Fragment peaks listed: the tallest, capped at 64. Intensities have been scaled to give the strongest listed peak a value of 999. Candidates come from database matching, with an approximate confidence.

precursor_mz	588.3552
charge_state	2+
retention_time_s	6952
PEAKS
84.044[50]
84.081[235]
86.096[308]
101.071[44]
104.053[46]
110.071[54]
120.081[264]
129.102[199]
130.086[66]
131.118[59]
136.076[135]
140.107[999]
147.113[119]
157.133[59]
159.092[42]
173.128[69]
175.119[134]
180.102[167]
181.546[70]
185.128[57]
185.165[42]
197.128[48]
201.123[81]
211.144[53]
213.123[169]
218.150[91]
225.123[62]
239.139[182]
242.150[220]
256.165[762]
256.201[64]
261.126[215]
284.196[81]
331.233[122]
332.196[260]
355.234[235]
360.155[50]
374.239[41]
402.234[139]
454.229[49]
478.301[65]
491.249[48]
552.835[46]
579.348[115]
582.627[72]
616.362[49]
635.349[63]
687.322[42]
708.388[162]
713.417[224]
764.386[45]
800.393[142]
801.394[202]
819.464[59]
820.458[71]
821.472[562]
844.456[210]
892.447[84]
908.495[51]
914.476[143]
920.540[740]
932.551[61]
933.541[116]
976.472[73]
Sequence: AK[Propionyl]VLETFLAK - highly likely, 90%
PTMs: propionylation on K2 | Molecular formula: C56H94N12O15 | Calculated mass: 1174.6962 Da | Intensity explained: 53% | Backbone bonds with an ion: 9 of 9 | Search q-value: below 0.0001 | From protein: E3 ubiquitin/ISG15 ligase TRIM25 (TRIM25, Q14258) | Location: 438-447 | Species: Homo sapiens
Fragment annotation:
imm E-H2O	84.044
imm K-NH3	84.081
imm L/I	86.096
imm F	120.081
y1-H2O	129.102
y1-NH3	130.086
y1	147.113
int LA-CO	157.133
int LA	185.128
y2-NH3	201.123
y2	218.150
b2-NH3	239.139
b2	256.165
int K[Propionyl]V-CO	256.201
int K[Propionyl]V	284.196
y3	331.233
int FLA	332.196
b3	355.234
y7-H2O++	402.234
y4	478.301
int LETF	491.249
y9++	552.835
y5	579.348
y6	708.388
y7	821.472
y8	920.540

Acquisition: Species in the dataset: Escherichia coli and Homo sapiens. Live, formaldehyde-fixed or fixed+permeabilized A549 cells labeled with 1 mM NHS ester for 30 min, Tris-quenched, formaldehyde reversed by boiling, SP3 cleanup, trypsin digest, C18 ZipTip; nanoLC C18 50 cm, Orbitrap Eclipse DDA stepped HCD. Sample conditions: strain: A549; material: cells; treatment: 4% formaldehyde fixation; dose: 1 mM labeling reagent; time: 30 min labeling; medium: Ham's F-12K with 10% FBS. The peptides result from digestion with trypsin. The measurements used Orbitrap Eclipse as the mass spectrometer and HCD for fragmentation.